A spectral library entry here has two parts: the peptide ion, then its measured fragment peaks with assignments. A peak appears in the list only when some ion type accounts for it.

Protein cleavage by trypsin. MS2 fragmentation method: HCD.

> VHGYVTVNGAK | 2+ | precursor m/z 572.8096
110.071 | 87 <immonium H>
129.102 | 19 <y1-18>
130.086 | 16 <y1-17>
136.076 | 5 <immonium Y>
147.113 | 23 <y1>
195.088 | 19 <int. HG>
209.140 | 40 <a2>
218.151 | 6 <y2>
221.092 | 5 <int. GY>
237.135 | 92 <b2>
275.172 | 14 <y3>
294.157 | 21 <b3>
320.162 | 6 <int. GYV>
358.152 | 7 <int. HGY>
372.188 | 11 <y4-17>
389.215 | 29 <y4>
421.209 | 9 <int. GYVT>
429.224 | 5 <a4>
457.218 | 8 <b4>
471.257 | 5 <y5-17>
488.283 | 12 <y5>
514.271 | 7 <y10-18^2+>
514.763 | 6 <y10-17^2+>
523.275 | 84 <y10^2+>
589.332 | 24 <y6>
639.323 | 8 <b6-18>
657.335 | 5 <b6>
688.401 | 19 <y7>
851.463 | 21 <y8>
891.458 | 7 <y9-17>
908.484 | 100 <y9>
Posterior probability: 0.99

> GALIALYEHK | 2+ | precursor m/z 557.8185
101.071 | 10 <a2>
110.071 | 25 <immonium H>
129.066 | 9 <b2>
129.102 | 5 <y1-18>
136.076 | 4 <immonium Y>
147.113 | 7 <y1>
157.134 | 10 <int. AL-28>
185.129 | 10 <int. AL>
199.181 | 26 <int. LI-28>
227.175 | 7 <int. LI>
242.150 | 76 <b3>
249.098 | 5 <int. EH-18>
266.161 | 22 <y2-18>
267.109 | 10 <int. EH>
284.172 | 51 <y2>
298.213 | 7 <int. ALI>
327.239 | 7 <a4>
355.234 | 7 <b4>
380.703 | 4 <y6^2+>
395.204 | 10 <y3-18>
413.215 | 11 <y3>
426.272 | 6 <b5>
430.172 | 6 <int. YEH>
437.246 | 5 <y7^2+>
477.235 | 5 <int. ALYE>
543.255 | 6 <int. LYEH>
576.278 | 24 <y4>
689.362 | 36 <y5>
742.389 | 10 <y6-18>
760.399 | 100 <y6>
873.483 | 40 <y7>
Posterior probability: 0.99

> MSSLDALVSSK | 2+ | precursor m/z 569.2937
104.053 | 100 <immonium M>
129.102 | 78 <y1-18>
130.086 | 33 <y1-17>
147.113 | 41 <y1>
173.129 | 29 <int. SL-28>
183.113 | 11 <int. SL-18>
191.085 | 45 <a2>
201.124 | 19 <int. SL>
219.080 | 21 <b2>
288.102 | 24 <b3-18>
300.156 | 16 <int. LDA>
321.177 | 40 <y3>
387.187 | 15 <int. SLDA>
420.246 | 25 <y4>
533.330 | 15 <y5>
604.367 | 24 <y6>
719.395 | 52 <y7>
832.481 | 16 <y8>
919.511 | 38 <y9>
1006.544 | 44 <y10>
Posterior probability: 0.99

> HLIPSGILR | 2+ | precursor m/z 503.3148
110.071 | 67 <immonium H>
175.119 | 13 <y1>
223.156 | 57 <a2>
242.114 | 3 <int. PSG>
251.151 | 67 <b2>
271.177 | 2 <y2-17>
321.701 | 2 <y6^2+>
346.224 | 52 <b3-18>
355.198 | 5 <int. IPSG>
364.235 | 15 <b3>
458.310 | 2 <y4>
468.283 | 4 <int. PSGIL>
545.341 | 3 <y5>
624.384 | 3 <y6-18>
625.367 | 8 <y6-17>
642.394 | 100 <y6>
737.469 | 2 <y7-18>
738.454 | 5 <y7-17>
755.478 | 77 <y7>
868.562 | 37 <y8>
Posterior probability: 0.99